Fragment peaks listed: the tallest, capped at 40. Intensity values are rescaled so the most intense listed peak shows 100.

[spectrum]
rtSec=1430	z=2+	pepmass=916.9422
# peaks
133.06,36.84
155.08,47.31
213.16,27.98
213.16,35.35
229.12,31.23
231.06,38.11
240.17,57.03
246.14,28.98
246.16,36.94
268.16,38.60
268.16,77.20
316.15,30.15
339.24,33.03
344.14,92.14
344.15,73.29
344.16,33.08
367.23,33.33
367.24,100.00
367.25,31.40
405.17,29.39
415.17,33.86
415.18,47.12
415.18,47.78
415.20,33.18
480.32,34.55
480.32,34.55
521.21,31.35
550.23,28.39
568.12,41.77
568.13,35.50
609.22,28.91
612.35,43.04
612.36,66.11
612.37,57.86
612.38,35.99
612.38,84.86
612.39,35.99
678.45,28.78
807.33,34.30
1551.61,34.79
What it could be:
1) DDIAYSEDNPTPGIVIN [0.90]
Monoisotopic mass: 1831.8476 Da
Mass error: +12.1 ppm
Bonds covered: 6 of 16
Source protein: Legumain (LGMN, Q99538)
Taxon: Homo sapiens
Order taken from the database: Y5-T11, P12-V15
Fragment matches: 133.06 = y1; 246.14 = y2; 612.37 = y6; 231.06 = b2; 344.14 = b3; 415.18 = b4; 229.12 = y2-NH3; 316.15 = a3; 268.16 = internal PGI; 367.23 = internal PGIV; 480.32 = internal PGIVI

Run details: Sample source (organism): Homo sapiens. Experimental condition: run type: fraction series; strain: IHW09061; material: HLA-homozygous B lymphoblastoid cells; medium: RPMI with 15% fetal bovine serum and sodium pyruvate; extract: HLA-DQ-bound peptides (SPVL3 antibody affinity eluate); fraction: RP-HPLC fraction 21. Enzyme field: none; sample not digested. Instrument of acquisition: TripleTOF 5600.